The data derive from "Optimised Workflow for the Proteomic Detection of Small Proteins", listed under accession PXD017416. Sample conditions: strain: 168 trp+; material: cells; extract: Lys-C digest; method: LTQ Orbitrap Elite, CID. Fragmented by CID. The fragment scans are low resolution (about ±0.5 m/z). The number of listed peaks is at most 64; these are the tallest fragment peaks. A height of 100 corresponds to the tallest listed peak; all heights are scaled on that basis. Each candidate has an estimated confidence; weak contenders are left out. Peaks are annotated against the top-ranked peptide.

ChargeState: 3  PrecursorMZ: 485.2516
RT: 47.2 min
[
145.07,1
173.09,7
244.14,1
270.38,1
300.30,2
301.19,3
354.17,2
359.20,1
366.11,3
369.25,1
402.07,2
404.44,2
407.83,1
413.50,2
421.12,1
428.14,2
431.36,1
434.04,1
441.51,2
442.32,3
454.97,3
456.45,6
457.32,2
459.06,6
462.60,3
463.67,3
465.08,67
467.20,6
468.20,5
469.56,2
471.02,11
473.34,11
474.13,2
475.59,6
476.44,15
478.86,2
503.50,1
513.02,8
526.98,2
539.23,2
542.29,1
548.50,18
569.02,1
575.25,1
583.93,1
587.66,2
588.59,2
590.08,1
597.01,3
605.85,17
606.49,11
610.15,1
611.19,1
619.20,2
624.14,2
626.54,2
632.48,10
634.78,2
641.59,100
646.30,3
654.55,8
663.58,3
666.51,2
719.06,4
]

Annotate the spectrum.
173.09: b1
456.45: y8 2+
513.02: y9 2+
526.98: b9 2+
548.50: y10 2+
605.85: y11 2+
632.48: y12-H2O 2+
641.59: y12 2+
654.55: b12 2+ or y6

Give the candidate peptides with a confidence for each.
[+43.0058]-EADALTRDHIAAK
Assignment confidence: fairly high

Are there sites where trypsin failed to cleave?
Total missed: 1 (after R7).

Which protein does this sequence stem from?
Uncharacterized peptidase YqhT (yqhT, P54518), residues 263 to 275.

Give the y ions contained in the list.
y8, y9, y10, y11 and y12.